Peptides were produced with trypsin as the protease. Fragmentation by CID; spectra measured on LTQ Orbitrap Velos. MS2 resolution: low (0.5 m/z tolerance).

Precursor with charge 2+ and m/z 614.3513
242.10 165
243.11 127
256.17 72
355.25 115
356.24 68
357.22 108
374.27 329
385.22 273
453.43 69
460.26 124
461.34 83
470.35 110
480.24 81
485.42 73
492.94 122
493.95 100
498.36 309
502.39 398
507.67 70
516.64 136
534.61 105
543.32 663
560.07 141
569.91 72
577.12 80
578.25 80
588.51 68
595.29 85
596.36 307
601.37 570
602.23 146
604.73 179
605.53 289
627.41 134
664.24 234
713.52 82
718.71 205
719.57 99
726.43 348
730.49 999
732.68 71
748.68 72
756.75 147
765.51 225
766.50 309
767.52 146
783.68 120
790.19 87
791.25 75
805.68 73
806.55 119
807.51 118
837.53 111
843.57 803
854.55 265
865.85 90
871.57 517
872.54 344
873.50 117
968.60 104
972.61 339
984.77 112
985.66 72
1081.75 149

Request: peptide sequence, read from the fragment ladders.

Since the precursor at m/z 614.3513 has charge 2+, its neutral mass is 1226.688 Da.

y ions read from the C-terminal end; the starting point is water plus a proton (19.018):
y? 374.27: +355.25 = residues not identified by this step
y? 502.39: +128.12 = K/Q
y? 601.37: +98.98 = V
y? 730.49: +129.12 = E
y? 843.57: +113.08 = L/I
y? 972.61: +129.04 = E
Whole peptide (MH+) minus the last y ion: 255.09 = a mass that would fit R + V

b series from the N-terminal end, starting value H+ (1.007):
b? 256.17: +255.16 = a mass that would fit R + V
b? 385.22: +129.05 = E
b? 498.36: +113.14 = L/I
b? 627.41: +129.05 = E
b? 726.43: +99.02 = V
b? 854.55: +128.12 = K/Q
b? 968.60: +114.05 = N
b? 1081.75: +113.15 = L/I
End of the b ladder to MH+ - H2O: 127.93 = K/Q

Reading, N- to C-terminus: [255.16]ELEV(K/Q)NL(K/Q) (unresolved stretches are given as masses). Read L as L or I.

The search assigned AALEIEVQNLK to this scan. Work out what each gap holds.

255.16: AAL, 255.158 by calculation
Peptide mass: 1226.687 Da (calculated).

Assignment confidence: 0.99
Annotated peaks:
  256.17 b3
  374.27 y3
  385.22 b4
  470.35 a5
  485.42 y4-NH3
  498.36 b5
  502.39 y4
  543.32 y9++
  569.91 y10-H2O++
  601.37 y5
  602.23 y5 isotope
  605.53 precursor-H2O++
  627.41 b6
  726.43 b7
  730.49 y6
  837.53 b8-NH3
  843.57 y7
  854.55 b8
  968.60 b9
  972.61 y8
  1081.75 b10